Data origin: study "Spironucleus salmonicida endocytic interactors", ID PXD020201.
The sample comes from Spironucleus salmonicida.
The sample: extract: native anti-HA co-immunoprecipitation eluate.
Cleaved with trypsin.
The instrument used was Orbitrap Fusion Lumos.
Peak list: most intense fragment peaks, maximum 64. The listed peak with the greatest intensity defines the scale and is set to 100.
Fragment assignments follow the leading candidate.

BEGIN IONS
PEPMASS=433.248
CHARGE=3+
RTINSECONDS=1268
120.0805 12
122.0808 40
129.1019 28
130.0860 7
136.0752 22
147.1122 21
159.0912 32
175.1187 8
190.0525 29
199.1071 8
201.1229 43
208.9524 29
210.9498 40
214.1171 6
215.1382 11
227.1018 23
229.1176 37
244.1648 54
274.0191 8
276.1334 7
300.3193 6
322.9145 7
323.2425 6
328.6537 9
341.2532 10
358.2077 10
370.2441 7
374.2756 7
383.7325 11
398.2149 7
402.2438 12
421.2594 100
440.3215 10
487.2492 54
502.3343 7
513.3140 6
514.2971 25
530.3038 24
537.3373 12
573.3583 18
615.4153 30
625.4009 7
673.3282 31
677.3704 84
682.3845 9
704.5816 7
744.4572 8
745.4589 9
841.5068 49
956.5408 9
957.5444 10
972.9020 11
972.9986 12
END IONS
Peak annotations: y1-H2O 129.1019 | y1-NH3 130.0860 | y1 147.1122 | Imm-W 159.0912 | y2 244.1648 | b3-H2O 323.2425 | y5-NH3 2+ 328.6537 | b3 341.2532 | y3 358.2077 | b4 440.3215 | y4 487.2492 | b5-NH3 537.3373 | b6 625.4009 | y5 673.3282
Likeliest peptide: KVIVNAWENPK
Confidence: firm, 99%
Matched intensity: 27% | Bond coverage: 7 of 10 | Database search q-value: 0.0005 | Taxon: Spironucleus salmonicida | Order not shown by the fragments: K1-I3, N5-A6